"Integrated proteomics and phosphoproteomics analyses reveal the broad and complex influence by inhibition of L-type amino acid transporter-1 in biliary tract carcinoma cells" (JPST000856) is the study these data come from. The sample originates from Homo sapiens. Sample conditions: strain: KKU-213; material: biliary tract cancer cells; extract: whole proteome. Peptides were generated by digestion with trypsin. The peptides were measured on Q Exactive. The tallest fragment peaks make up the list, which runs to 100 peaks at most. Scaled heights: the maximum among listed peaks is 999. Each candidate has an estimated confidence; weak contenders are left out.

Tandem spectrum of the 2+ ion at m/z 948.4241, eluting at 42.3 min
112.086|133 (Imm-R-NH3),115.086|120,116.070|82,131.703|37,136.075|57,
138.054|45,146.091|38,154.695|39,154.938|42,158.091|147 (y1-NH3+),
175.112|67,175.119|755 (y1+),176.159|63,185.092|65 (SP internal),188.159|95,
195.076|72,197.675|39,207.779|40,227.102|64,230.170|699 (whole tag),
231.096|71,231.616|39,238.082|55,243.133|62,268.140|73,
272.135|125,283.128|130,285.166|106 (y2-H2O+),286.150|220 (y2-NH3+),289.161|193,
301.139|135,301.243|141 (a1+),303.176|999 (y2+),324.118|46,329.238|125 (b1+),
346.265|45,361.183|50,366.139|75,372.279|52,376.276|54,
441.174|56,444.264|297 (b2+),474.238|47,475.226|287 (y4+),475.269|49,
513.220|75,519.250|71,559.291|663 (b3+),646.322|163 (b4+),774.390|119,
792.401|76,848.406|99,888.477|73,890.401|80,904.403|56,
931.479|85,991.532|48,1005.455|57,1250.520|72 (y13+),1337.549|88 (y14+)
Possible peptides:
- [+229.1629]-VDDSPSTSGGSSDGDQR | fairly high
Molecular formula: C70[13C]4H119N22[15N]O35
Mass error: -0.4 ppm
Explained intensity: 62%
Measured neutral mass: 1894.834 Da
Residues the ladder does not order: P5-D13, G14-D15